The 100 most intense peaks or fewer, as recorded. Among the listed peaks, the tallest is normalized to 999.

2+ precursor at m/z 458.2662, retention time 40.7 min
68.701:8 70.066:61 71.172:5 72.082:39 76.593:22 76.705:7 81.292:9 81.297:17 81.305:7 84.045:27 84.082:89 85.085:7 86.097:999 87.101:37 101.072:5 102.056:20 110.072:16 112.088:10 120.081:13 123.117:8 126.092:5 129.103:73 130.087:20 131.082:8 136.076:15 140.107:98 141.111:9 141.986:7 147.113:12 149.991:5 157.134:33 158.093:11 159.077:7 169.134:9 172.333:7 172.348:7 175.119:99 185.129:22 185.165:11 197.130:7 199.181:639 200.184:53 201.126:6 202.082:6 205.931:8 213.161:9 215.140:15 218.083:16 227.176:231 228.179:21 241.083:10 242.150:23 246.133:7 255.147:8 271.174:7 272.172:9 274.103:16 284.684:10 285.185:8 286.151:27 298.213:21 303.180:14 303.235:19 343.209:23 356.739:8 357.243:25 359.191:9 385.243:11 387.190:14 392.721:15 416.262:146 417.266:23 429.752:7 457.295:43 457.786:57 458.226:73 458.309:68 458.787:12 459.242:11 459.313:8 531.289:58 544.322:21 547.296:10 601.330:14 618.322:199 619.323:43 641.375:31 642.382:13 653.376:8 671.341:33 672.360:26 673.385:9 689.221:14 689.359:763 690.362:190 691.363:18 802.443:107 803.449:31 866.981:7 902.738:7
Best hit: LLASDLQR [0.99]
Mods: none
Molecular formula: C39H70N12O13
Calculated mass: 914.5185 Da
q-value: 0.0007
Source protein: Borealin (CDCA8, Q53HL2)
Protein positions: 241-248
Organism: Homo sapiens
Fragment annotation: 84.045 Imm-Q-NH3, 86.097 Imm-L/I, 87.101 Imm-L/I isotope, 101.072 Imm-Q, 112.088 Imm-R-NH3, 131.082 internal AS-CO, 157.134 internal LA-CO, 158.093 y(1)-NH3, 159.077 internal AS, 175.119 y(1), 185.129 internal LA, 199.181 a(2), 200.184 a(2) isotope, 227.176 b(2), 228.179 b(2) isotope, 242.150 internal LQ, 274.103 internal ASD, 286.151 y(2)-NH3, 298.213 b(3), 303.180 y(2), 385.243 b(4), 387.190 internal LASD, 392.721 y(7)-H2O++, 416.262 y(3), 417.266 y(3) isotope, 531.289 y(4), 618.322 y(5), 619.323 y(5) isotope, 689.359 y(6), 690.362 y(6) isotope, 691.363 y(6) 2nd isotope, 802.443 y(7), 803.449 y(7) isotope

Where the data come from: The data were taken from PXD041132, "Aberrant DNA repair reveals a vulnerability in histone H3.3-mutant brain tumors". The biological source of the sample is Homo sapiens. Enzyme used for proteolysis: trypsin. Which instrument and fragmentation? Q Exactive HF and HCD.